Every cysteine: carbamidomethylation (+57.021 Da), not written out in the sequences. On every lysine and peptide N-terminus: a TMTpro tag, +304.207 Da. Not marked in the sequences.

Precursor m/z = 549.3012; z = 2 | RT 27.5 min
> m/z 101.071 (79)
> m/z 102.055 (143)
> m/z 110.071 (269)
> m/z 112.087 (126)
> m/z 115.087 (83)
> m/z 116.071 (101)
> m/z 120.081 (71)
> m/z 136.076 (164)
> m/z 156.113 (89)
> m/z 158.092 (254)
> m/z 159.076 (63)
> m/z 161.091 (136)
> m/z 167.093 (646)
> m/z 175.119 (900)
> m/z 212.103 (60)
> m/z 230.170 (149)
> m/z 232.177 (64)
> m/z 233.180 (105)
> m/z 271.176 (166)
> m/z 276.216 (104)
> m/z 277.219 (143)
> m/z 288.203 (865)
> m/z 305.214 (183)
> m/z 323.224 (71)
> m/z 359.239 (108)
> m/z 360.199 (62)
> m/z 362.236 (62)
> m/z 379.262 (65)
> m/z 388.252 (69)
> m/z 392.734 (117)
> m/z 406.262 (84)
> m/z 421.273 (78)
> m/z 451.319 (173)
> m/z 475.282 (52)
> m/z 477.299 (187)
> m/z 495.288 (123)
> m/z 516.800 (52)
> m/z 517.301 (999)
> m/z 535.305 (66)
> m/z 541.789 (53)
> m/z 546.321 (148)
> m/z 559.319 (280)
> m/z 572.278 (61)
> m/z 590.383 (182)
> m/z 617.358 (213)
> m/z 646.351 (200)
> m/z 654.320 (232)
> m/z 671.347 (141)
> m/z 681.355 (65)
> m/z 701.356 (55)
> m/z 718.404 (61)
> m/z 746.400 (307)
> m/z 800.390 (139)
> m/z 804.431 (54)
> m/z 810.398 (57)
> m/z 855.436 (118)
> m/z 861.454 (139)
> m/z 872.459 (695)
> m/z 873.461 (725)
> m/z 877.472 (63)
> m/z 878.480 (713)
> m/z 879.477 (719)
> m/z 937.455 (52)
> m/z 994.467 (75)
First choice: M(ox)SAAELR - 0.98
Precursor error: +0.6 ppm
Intensity explained: 38%
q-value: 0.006
Measured neutral mass: 1096.588 Da
Assigned peaks:
precursor-CH4SO²⁺	517.301
y1	175.119
y2	288.203
b5-CH4SO	746.400
y5	559.319
y1-NH3	158.092
b4-CH4SO	617.358
y6	646.351
intact tag	305.214
y2-NH3	271.176
b3-CH4SO	546.321
immonium E	102.055
immonium R-NH3	112.087
b4	681.355
b5	810.398
b2-CH4SO	475.282

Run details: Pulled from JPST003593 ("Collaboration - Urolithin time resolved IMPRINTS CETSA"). Organism(s): Homo sapiens. HEK293 cells treated, heat-challenged (IMPRINTS-CETSA), soluble proteins digested, TMT16-labelled, pooled and fractionated offline; fractions analysed by LC-MS/MS on a Q Exactive. Conditions of this sample: strain: HEK293; material: cells; fraction: 2. Cleavage enzyme: trypsin. Instrument and fragmentation method: Q Exactive, HCD.